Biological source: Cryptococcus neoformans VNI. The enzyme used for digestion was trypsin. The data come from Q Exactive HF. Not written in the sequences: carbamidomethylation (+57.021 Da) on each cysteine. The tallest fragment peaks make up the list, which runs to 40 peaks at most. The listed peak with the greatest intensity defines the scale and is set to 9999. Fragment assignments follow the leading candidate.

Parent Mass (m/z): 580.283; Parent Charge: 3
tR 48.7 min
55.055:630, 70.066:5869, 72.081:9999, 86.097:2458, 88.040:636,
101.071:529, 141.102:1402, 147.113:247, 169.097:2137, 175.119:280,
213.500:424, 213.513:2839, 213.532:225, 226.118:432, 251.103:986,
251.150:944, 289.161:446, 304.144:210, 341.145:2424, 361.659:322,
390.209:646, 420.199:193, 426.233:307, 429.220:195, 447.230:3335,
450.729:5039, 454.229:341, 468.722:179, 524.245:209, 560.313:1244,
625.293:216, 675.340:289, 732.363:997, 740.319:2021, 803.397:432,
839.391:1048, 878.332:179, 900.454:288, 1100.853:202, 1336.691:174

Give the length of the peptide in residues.
A total of 18 residues.

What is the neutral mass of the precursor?
The neutral mass is 1737.827 Da, from (m/z − 1.00728) × 3.

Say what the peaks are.
| m/z | ion |
|---|---|
| 70.066 | immonium P |
| 72.081 | immonium V |
| 86.097 | immonium L/I |
| 88.040 | immonium D |
| 141.102 | int. PA-CO |
| 169.097 | int. PA |
| 175.119 | y(1) |
| 226.118 | int. PAG |
| 251.150 | b(2) |
| 289.161 | y(3) |
| 304.144 | b(6)-H2O++ |
| 341.145 | int. PAGD |
| 361.659 | b(7)-H2O++ |
| 390.209 | y(4) |
| 420.199 | b(8)++ |
| 429.220 | y(5)-H2O |
| 447.230 | y(5) |
| 450.729 | y(10)++ |
| 454.229 | int. PAGDI |
| 468.722 | b(9)++ |
| 524.245 | b(5) |
| 560.313 | y(6) |
| 625.293 | b(6) |
| 675.340 | y(7) |
| 732.363 | y(8) |
| 740.319 | b(7) |
| 803.397 | y(9) |
| 839.391 | b(8) |
| 900.454 | y(10) |

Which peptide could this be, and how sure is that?
HIGTDTDVPAGDIGTGGR (0.99)

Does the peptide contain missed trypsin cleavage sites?
No site was missed.

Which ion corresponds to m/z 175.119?
The identity of the m/z 175.119 peak is y(1): the last residue (R), charge 1+.

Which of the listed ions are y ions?
y1, y3, y4, y5, y6, y7, y8, y9 and y10.